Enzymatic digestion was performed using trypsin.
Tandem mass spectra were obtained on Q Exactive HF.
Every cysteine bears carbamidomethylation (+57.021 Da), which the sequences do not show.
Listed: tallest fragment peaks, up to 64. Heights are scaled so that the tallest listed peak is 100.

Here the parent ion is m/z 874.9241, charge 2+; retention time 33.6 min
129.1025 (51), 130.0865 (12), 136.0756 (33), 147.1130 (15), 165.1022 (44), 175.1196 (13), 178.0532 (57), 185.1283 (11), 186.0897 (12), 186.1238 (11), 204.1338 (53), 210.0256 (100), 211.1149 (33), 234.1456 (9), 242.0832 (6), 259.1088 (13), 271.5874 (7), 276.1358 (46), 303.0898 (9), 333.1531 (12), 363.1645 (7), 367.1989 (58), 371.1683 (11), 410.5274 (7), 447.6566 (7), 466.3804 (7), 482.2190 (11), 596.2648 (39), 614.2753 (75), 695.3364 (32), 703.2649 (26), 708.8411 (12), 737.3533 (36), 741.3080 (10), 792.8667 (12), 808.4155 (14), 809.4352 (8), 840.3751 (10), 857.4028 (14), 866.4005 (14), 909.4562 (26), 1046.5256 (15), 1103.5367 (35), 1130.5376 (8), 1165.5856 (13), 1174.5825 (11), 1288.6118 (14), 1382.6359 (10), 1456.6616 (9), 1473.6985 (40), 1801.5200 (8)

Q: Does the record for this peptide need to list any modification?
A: Yes, namely deamidation on N14.

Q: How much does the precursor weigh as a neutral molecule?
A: 1747.834 Da, found by subtracting 1.00728 from the m/z and multiplying the difference by 2.

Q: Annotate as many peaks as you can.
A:
367.1989: y3
204.1338: y2
129.1025: y1-H2O
276.1358: b2
1473.6985: y15
596.2648: y5
737.3533: y15++
1103.5367: y10
136.0756: imm. Y
695.3364: y6
909.4562: y8
147.1130: y1
1046.5256: y9
808.4155: y7
1288.6118: y12
866.4005: parent-NH3++
259.1088: b2-NH3
333.1531: b3
792.8667: b16-H2O++
130.0865: y1-NH3
708.8411: y14++
1174.5825: y11
186.1238: y2-H2O
482.2190: y4
840.3751: b9
1382.6359: b14
1456.6616: y15-NH3

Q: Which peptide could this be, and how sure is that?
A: FQGGANAGHTIVNN(+0.98)YGK 0.98

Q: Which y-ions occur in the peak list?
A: y1, y2, y3, y4, y5, y6, y7, y8, y9, y10, y11, y12, y14 and y15.

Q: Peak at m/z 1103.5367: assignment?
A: Peak m/z 1103.5367 -> y10: the last 10 residues (GHTIVNNYGK), charge 1+.